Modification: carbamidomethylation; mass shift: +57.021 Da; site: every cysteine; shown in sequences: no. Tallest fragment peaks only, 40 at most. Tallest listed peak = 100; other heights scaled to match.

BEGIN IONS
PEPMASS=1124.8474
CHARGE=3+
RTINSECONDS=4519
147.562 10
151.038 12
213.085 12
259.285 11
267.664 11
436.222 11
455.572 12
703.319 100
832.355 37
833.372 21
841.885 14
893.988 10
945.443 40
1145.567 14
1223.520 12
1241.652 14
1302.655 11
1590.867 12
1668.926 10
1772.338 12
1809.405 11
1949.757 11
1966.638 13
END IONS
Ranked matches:
  KTQQFFDEM[+15.9949]ADPDLLEESSSLLEPNEMGR | 0.60
Precursor neutral mass: 3371.520 Da
Fragment annotation:
m/z 213.085: DP internal
m/z 703.319: y6+
m/z 832.355: y7+
m/z 833.372: b14-NH3++
m/z 841.885: b14++
m/z 945.443: y8+
m/z 1145.567: y10+

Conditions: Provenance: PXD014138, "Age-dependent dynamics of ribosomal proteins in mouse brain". Sample species: Mus musculus. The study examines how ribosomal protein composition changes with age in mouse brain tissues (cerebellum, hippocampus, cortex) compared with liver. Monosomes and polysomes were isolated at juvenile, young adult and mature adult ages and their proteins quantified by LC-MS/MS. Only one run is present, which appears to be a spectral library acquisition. Conditions of this sample: strain: CD-1 IGS. The protease here was trypsin. Instrument | Orbitrap Fusion.